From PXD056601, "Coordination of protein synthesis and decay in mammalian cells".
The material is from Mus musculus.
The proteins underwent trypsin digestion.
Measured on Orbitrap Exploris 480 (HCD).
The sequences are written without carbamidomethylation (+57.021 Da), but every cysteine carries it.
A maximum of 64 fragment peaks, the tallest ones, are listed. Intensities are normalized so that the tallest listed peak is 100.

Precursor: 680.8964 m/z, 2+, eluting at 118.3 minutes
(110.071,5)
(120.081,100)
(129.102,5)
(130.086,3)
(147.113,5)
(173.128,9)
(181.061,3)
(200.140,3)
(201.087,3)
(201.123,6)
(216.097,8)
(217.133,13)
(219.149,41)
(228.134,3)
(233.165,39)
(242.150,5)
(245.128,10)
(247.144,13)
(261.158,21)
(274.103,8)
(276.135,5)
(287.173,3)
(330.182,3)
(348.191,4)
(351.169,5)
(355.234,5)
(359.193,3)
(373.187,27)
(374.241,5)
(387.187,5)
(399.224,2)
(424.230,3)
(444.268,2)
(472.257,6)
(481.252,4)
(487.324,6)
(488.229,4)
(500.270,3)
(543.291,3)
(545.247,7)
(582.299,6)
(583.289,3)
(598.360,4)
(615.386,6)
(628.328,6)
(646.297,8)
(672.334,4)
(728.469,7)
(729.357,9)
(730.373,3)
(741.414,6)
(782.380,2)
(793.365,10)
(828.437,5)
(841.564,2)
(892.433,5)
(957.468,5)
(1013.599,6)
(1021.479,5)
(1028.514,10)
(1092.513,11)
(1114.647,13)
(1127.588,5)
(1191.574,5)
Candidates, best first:
1. FVTGDIIQIINK (prob. 0.99)
PTMs: none | Share of listed intensity explained: 52% | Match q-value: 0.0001 | Taxon: Mus musculus | Observed mass: 1359.778 Da | Order not shown by the fragments: F1-V2, G4-I6
Peak identities:
(110.071,5) <unassigned>
(120.081,100) <imm F>
(129.102,5) <y1-H2O>
(130.086,3) <y1-NH3>
(147.113,5) <y1>
(173.128,9) <internal-VT-CO>
(181.061,3) <unassigned>
(200.140,3) <internal-IN-CO>
(201.087,3) <unassigned>
(201.123,6) <internal-VT>
(216.097,8) <unassigned>
(217.133,13) <unassigned>
(219.149,41) <a2>
(228.134,3) <internal-IN>
(233.165,39) <unassigned>
(242.150,5) <internal-IQ>
(245.128,10) <unassigned>
(247.144,13) <b2>
(261.158,21) <y2>
(274.103,8) <internal-TGD>
(276.135,5) <unassigned>
(287.173,3) <unassigned>
(330.182,3) <b3-H2O>
(348.191,4) <b3>
(351.169,5) <unassigned>
(355.234,5) <internal-IIQ>
(359.193,3) <unassigned>
(373.187,27) <unassigned>
(374.241,5) <y3>
(387.187,5) <internal-TGDI>
(399.224,2) <internal-GDII>
(424.230,3) <unassigned>
(444.268,2) <unassigned>
(472.257,6) <unassigned>
(481.252,4) <unassigned>
(487.324,6) <y4>
(488.229,4) <unassigned>
(500.270,3) <unassigned>
(543.291,3) <unassigned>
(545.247,7) <unassigned>
(582.299,6) <unassigned>
(583.289,3) <unassigned>
(598.360,4) <y5-NH3>
(615.386,6) <y5>
(628.328,6) <unassigned>
(646.297,8) <unassigned>
(672.334,4) <unassigned>
(728.469,7) <y6>
(729.357,9) <unassigned>
(730.373,3) <unassigned>
(741.414,6) <unassigned>
(782.380,2) <unassigned>
(793.365,10) <unassigned>
(828.437,5) <unassigned>
(841.564,2) <unassigned>
(892.433,5) <unassigned>
(957.468,5) <unassigned>
(1013.599,6) <y9>
(1021.479,5) <unassigned>
(1028.514,10) <unassigned>
(1092.513,11) <unassigned>
(1114.647,13) <y10>
(1127.588,5) <unassigned>
(1191.574,5) <unassigned>
Probable co-eluting peptide: FLSQPFQVAEVFTGHM[+15.9949]GK/3 at m/z 680.33, with y3 351.169, y4 488.229, y5 545.247, y6 646.297, y7 793.365, y8 892.433, y9 1021.479, y10 1092.513